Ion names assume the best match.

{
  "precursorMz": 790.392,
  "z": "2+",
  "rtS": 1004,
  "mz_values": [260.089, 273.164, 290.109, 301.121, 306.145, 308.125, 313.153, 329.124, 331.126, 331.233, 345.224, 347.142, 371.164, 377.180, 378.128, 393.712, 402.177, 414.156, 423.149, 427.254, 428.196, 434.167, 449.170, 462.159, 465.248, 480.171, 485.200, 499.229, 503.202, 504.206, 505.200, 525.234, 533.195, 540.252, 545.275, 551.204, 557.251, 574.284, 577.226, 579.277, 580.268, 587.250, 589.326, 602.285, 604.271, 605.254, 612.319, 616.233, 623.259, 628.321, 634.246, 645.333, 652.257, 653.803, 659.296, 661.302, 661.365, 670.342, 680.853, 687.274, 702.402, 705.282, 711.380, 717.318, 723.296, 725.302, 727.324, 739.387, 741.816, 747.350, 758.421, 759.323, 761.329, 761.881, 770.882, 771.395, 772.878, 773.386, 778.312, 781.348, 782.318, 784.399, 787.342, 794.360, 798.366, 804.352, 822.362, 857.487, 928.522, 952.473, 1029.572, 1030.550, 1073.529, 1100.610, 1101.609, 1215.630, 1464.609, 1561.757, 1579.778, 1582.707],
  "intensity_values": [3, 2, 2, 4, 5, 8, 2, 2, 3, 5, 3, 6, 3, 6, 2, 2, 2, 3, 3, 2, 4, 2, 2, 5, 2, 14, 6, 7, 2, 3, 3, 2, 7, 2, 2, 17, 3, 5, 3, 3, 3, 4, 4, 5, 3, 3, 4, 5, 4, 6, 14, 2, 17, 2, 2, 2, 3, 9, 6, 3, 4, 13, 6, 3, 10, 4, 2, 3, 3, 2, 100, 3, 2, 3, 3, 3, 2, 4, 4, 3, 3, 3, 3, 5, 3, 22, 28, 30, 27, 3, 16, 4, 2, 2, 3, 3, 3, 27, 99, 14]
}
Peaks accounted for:
| m/z | ion |
|---|---|
| 260.089 | int. SGD |
| 290.109 | b3-H2O+ |
| 308.125 | b3+ |
| 331.126 | int. SGDA |
| 331.233 | y3+ |
| 402.177 | int. AMQA |
| 423.149 | int. YSGD |
| 428.196 | int. PAMQ |
| 462.159 | b5-H2O+ |
| 480.171 | b5+ |
| 499.229 | int. PAMQA |
| 533.195 | b6-H2O+ |
| 551.204 | b6+ |
| 612.319 | int. PAMQAL |
| 628.321 | y13-NH3++ |
| 634.246 | b7-H2O+ |
| 652.257 | b7+ |
| 661.365 | y6+ |
| 705.282 | b8-H2O+ |
| 723.296 | b8+ |
| 758.421 | y7+ |
| 761.881 | y15++ |
| 794.360 | a9+ |
| 804.352 | b9-H2O+ |
| 822.362 | b9+ |
| 857.487 | y8+ |
| 928.522 | y9+ |
| 1029.572 | y10+ |
| 1100.610 | y11+ |
| 1101.609 | y11+ 13C |
| 1215.630 | y12+ |
| 1579.778 | parent+ |
Rank 1: GYSGDATAVPAMQALK [secure]
PTMs: none
Theoretical neutral mass: 1578.7712 Da
Explained intensity: 65%
Cleavages seen: 10 of 15
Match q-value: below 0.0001
Protein's organism: Akkermansia muciniphila
Residues the ladder does not order: Y2-S3, A11-Q13, A14-K16

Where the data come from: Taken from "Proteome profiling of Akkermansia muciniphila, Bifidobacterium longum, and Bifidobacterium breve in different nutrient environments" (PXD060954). Organism: Akkermansia muciniphila ATCC BAA-835. The sample: strain: ATCC BAA-835; treatment: monoculture; medium: BHI base medium; material: cell pellet; time: 24 h. The digesting enzyme was trypsin. These spectra were measured on timsTOF Pro.